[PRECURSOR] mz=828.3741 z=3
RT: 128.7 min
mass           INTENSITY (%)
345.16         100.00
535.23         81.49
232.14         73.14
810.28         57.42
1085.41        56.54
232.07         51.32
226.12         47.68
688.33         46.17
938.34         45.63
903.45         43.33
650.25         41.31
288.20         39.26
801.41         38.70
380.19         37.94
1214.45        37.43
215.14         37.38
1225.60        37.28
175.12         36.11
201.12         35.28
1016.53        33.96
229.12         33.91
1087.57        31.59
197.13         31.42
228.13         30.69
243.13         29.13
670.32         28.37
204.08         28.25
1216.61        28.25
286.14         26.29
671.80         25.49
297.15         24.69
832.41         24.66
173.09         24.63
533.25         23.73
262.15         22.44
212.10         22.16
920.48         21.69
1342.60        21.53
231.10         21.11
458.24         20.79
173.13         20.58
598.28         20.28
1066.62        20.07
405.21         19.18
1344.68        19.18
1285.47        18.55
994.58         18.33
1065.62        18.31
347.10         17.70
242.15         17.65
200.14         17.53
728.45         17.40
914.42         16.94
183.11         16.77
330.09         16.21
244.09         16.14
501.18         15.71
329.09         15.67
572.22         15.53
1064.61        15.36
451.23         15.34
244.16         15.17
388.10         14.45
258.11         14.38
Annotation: {"175.12": "y1 +R", "232.14": "y2 +G", "535.23": "y5 +GMD", "650.25": "y6 +N(deam)", "810.28": "y7 +C(cam)", "938.34": "y8 +Q", "1085.41": "y9 +F", "1214.45": "y10 +E", "232.07": "b2 +C(cam)A", "345.16": "b3 +L", "458.24": "b4 +I", "688.33": "b6 +TE", "801.41": "b7 +I", "231.10": "y4-17^2", "670.32": "b6-18", "204.08": "a2", "173.09": "AT internal", "197.13": "IT-18 internal", "215.14": "IT internal", "226.12": "PAG internal", "243.13": "EI internal", "297.15": "PAGA internal"}
Proposed peptide: C(cam)ALITEIPAGATAEFQC(cam)N(deam)GMDGR
Chance of being right: 99%
Modified residues: carbamidomethylation on C1, carbamidomethylation on C17 and deamidation on N18 | Molecular formula: C102H163N29O37S3 | Precursor error: +3.1 ppm | Explained intensity: 50% | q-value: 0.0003 | Measured neutral mass: 2482.100 Da

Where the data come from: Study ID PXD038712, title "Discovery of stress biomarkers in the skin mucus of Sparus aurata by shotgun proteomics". Sampled organism(s): Sparus aurata. The sample: material: skin mucus; treatment: hypoxia. Proteins were cut into peptides with trypsin. MS used: Q Exactive.